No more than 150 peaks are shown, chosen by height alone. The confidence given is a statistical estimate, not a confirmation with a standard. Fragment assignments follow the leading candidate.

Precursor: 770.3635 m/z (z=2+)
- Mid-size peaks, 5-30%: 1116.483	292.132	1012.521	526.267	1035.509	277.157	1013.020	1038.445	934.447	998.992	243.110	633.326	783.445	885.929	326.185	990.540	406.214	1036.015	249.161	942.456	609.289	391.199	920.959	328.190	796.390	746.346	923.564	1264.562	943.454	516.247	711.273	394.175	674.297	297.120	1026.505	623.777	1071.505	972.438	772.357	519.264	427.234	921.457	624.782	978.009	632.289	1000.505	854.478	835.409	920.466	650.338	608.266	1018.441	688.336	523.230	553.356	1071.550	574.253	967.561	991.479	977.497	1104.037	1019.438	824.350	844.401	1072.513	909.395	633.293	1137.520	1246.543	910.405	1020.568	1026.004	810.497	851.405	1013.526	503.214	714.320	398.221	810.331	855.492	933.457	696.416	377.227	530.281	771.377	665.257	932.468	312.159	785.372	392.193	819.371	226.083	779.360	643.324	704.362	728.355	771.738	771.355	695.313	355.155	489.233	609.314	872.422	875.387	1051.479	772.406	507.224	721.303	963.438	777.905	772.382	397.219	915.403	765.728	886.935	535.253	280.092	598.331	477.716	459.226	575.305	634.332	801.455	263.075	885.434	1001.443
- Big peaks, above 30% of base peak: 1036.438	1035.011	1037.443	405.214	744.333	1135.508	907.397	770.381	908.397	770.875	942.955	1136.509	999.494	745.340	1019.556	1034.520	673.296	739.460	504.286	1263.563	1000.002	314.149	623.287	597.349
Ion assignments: 326.185 is y3 +IGH; 397.219 is y4 +A; 526.267 is y5 +E; 673.296 is y6 +M[Oxidation]; 744.333 is y7 +A; 907.397 is y8 +Y; 1036.438 is y9 +E; 1135.508 is y10 +V; 1263.563 is y11 +Q; 632.289 is y11++; 277.157 is b2 +LY; 405.214 is b3 +Q; 504.286 is b4 +V; 633.326 is b5 +E; 796.390 is b6 +Y; 972.438 is y9-CH4SO; 1018.441 is y9-H2O; 1246.543 is y11-NH3; 623.287 is y11-H2O++; 623.777 is y11-NH3++; 779.360 is b6-NH3; 249.161 is a2; 391.199 is int. YQV; 406.214 is b3 isotope; 634.332 is b5 isotope; 674.297 is y6 isotope; 745.340 is y7 isotope; 746.346 is y7 2nd isotope; 908.397 is y8 isotope; 909.395 is y8 2nd isotope; 910.405 is y8 3rd isotope; 1019.438 is y9-H2O isotope; 1037.443 is y9 isotope; 1038.445 is y9 2nd isotope; 1136.509 is y10 isotope; 1137.520 is y10 2nd isotope; 1264.562 is y11 isotope
Rank 1: LYQVEYAM[Oxidation]EAIGH - 0.99
Mods: oxidation on M8; Mass error: +3.2 ppm; Share of listed intensity explained: 39%; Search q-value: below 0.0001; Protein: Proteasome subunit alpha type-4 (PSMA4, P25789); Location: 18-30; Species: Homo sapiens

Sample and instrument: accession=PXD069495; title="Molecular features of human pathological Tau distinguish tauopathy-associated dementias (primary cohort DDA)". Organism: Homo sapiens. Sample conditions: material: cerebral cortex; clinical group: chronic traumatic encephalopathy; extract: sarkosyl-insoluble fraction. Digest: trypsin. Measured on timsTOF Pro.